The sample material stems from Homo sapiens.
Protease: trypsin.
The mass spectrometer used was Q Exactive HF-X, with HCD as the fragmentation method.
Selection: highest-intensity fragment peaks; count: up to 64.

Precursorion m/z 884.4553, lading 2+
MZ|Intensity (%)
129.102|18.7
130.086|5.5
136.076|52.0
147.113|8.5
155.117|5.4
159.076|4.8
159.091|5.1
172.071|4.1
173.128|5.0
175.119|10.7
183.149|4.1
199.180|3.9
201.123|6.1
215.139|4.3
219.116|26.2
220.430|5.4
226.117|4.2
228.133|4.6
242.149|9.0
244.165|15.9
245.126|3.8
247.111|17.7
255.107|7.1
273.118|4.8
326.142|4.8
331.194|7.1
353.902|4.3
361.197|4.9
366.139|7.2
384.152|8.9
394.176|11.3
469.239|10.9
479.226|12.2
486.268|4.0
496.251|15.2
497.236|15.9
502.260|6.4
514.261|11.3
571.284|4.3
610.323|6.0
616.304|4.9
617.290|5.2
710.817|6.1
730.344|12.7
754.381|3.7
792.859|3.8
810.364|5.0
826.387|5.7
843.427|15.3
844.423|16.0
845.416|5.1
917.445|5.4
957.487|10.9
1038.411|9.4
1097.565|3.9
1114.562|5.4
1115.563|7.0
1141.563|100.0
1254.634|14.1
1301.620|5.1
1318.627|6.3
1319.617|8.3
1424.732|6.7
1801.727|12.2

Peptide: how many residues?
It contains 16 residues.

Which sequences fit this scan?
1. NGTAGLIPSPELQEWR, 99%

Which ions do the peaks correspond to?
y1 175.119 | y2 361.197 | y7 957.487 | y9 1141.563 | y9²⁺ 571.284 | y10 1254.634 | y12 1424.732 | b2 172.071 | b3 273.118 | b6 514.261 | b3-H2O 255.107 | b4-H2O 326.142 | b5-NH3 384.152 | b6-H2O 496.251 | b6-NH3 497.236 | b7-NH3 610.323 | a3 245.126 | a6 486.268 | internal AGL 242.149 | W immonium 159.091

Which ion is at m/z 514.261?
The peak at m/z 514.261 belongs to b6, i.e. the first 6 residues (NGTAGL), charge 1+.